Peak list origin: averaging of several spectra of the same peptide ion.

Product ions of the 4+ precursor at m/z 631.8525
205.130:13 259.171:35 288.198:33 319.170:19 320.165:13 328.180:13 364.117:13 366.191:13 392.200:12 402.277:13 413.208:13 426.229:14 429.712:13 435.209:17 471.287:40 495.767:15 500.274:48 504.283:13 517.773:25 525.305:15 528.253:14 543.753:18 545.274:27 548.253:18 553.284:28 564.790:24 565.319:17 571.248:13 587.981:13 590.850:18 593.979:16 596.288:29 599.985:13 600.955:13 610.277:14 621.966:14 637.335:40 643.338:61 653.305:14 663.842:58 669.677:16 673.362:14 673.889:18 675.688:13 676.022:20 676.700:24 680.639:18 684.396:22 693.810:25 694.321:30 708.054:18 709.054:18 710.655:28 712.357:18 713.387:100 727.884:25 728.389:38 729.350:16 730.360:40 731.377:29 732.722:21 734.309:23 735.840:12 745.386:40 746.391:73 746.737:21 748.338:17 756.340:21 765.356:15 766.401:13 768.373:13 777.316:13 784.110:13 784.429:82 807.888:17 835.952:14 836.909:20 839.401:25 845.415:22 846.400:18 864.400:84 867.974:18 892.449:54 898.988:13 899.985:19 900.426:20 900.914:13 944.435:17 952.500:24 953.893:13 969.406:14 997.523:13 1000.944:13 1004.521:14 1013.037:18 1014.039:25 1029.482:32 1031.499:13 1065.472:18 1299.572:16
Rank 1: SSLVLDIQTIKPTHVFNAAGVTGR, secure
Chemical formula: C112H186N32O34; Theoretical neutral mass: 2523.3809 Da; Explained intensity: 25%; Bonds covered: 9 of 23; Order not fixed by the main ion series: S1-V4, D6-I7, Q8-T9, P12-T13, H14-V15, N17-R24
What each peak is:
int(VLD) 328.180
int(QTIK) 471.287
y11++ 564.790
b11-H2O++ 590.850
y13++ 663.842
y19+++ 675.688
y19+++ M+1 676.022
y20+++ 713.387
y14++ 727.884
y14++ M+1 728.389
y8 745.386
y15++ 784.429
y9 892.449
y17++ 898.988
y19-NH3++ 1004.521
y19++ 1013.037

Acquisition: The sample was taken from Zea mays. The spectra were recorded with CID fragmentation.